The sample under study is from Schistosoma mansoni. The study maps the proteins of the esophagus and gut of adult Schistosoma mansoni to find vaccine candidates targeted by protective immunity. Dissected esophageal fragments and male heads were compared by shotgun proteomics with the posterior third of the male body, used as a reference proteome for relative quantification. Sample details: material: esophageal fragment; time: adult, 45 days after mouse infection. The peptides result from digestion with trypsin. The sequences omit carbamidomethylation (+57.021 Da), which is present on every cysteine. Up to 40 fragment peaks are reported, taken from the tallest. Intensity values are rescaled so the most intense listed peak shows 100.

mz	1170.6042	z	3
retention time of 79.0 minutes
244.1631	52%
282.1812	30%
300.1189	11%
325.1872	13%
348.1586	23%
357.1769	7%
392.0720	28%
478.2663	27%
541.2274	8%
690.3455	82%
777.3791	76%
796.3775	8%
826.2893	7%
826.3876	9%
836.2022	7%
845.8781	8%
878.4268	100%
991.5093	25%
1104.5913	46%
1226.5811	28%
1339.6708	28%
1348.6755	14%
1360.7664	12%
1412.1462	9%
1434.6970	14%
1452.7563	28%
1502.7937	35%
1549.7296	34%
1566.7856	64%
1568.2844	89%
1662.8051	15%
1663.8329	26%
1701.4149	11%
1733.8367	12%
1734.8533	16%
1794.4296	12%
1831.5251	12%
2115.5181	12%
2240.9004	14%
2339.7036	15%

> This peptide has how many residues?
31 amino acid residues.

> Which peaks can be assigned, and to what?
244.1631 y2 +PK, 478.2663 y4 +SF, 690.3455 y6 +PD, 777.3791 y7 +S, 878.4268 y8 +T, 991.5093 y9 +L, 1104.5913 y10 +L, 1434.6970 y13 +SNE, 1549.7296 y14 +D, 1662.8051 y15 +I, 1733.8367 y16 +A, 348.1586 b3 +M[Oxidation]SI, 1226.5811 b10, 1339.6708 b11 +I, 1452.7563 b12 +I, 1566.7856 b13 +N, 1663.8329 b14 +P, 1502.7937 b13-CH4SO, 282.1812 int. PLA, 300.1189 int. SPD, 325.1872 int. INP, 357.1769 int. NEL, 1734.8533 y16 iso1

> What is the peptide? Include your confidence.
M[Oxidation]SIYESRPFVIINPLAIDSNELLTSPDSFPK [secure]

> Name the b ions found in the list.
b3, b10, b11, b12, b13 and b14.

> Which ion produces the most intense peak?
m/z: 878.4268 | Ion: y8 | Description: the last 8 residues (TSPDSFPK), charge 1+

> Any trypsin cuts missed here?
Zero.

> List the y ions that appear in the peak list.
y2, y4, y6, y7, y8, y9, y10, y13, y14, y15 and y16.